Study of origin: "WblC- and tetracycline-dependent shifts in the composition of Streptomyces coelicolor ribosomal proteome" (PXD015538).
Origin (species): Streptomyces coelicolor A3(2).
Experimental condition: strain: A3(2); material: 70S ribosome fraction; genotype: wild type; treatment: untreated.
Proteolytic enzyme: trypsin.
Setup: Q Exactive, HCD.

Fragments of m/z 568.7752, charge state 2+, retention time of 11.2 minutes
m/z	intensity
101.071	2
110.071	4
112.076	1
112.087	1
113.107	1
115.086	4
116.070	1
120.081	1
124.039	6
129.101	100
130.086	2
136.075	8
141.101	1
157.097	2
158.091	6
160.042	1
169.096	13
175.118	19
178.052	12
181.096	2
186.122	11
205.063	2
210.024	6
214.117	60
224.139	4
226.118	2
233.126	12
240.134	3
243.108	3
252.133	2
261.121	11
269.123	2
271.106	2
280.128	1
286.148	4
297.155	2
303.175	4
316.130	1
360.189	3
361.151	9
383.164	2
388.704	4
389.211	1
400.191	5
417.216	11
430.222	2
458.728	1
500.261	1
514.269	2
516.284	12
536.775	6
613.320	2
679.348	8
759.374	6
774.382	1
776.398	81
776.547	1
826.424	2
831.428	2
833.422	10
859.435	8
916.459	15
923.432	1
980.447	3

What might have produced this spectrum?
(cam)-VGM(ox)PYVNQR
Confidence: 90%

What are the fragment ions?
  175.118 y1
  303.175 y2
  417.216 y3
  516.284 y4
  679.348 y5
  776.398 y6
  388.704 y6 2+
  923.432 y7
  980.447 y8
  157.097 b1
  214.117 b2
  361.151 b3
  158.091 y1-NH3
  286.148 y2-NH3
  400.191 y3-NH3
  759.374 y6-NH3
  859.435 y7-CH4SO
  916.459 y8-CH4SO
  297.155 b3-CH4SO
  129.101 a1
  186.122 a2
  536.775 precursor-CH4SO 2+
  205.063 int. GM(ox)
  233.126 int. PY-CO
  243.108 int. NQ
  261.121 int. PY
  360.189 int. PYV
  101.071 imm. Q
  112.087 imm. R-NH3
  136.075 imm. Y